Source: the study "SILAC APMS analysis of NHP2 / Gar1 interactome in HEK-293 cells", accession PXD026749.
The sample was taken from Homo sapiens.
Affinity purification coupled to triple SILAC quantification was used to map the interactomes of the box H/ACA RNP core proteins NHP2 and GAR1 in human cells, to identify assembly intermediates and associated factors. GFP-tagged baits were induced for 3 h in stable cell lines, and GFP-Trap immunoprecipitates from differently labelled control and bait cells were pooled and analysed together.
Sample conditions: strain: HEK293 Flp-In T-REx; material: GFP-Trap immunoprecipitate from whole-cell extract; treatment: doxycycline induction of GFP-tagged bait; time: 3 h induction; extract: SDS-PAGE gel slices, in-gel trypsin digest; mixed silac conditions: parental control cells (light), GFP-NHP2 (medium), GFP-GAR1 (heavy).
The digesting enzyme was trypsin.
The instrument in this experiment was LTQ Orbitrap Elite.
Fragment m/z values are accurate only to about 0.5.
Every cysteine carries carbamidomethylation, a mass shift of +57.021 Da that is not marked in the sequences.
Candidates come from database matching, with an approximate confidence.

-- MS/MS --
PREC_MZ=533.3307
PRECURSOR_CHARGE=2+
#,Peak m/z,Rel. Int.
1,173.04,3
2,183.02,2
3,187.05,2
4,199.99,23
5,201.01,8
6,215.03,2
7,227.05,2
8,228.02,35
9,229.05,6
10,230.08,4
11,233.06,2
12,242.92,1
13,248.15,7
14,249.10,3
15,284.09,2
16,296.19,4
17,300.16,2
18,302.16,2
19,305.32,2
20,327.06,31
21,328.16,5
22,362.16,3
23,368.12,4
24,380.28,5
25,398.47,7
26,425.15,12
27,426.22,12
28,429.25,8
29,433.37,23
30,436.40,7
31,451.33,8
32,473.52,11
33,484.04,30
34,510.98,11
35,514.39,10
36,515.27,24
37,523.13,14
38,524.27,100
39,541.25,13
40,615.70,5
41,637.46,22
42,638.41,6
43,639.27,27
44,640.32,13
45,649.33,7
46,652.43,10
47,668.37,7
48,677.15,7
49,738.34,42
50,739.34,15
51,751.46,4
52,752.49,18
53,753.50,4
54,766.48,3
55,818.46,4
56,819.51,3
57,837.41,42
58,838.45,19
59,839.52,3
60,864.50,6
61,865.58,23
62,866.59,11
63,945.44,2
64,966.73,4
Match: VTLDWAK[+4.0251]PK[+4.0251]
Probability correct: 99%
Other candidates: none
Theoretical neutral mass: 1064.6470 Da
Mass error: -0.1 ppm
Protein: Nucleolin (NCL, P19338)
Neutral mass: 1064.647 Da
Stretches of unproven order: P8-K9
Explained peaks:
m/z 173.04: a(2)+
m/z 183.02: b(2)-H2O+
m/z 248.15: y(2)+
m/z 296.19: b(3)-H2O+
m/z 380.28: y(3)+
m/z 429.25: b(4)+
m/z 433.37: y(7)++ or y(4)-H2O+
m/z 451.33: y(4)+
m/z 484.04: y(8)++
m/z 524.27: precursor-H2O++
m/z 637.46: y(5)+
m/z 638.41: y(5)+ isotope
m/z 668.37: b(6)-H2O+
m/z 752.49: y(6)+
m/z 753.50: y(6)+ isotope
m/z 818.46: b(7)+
m/z 865.58: y(7)+
m/z 866.59: y(7)+ isotope
m/z 966.73: y(8)+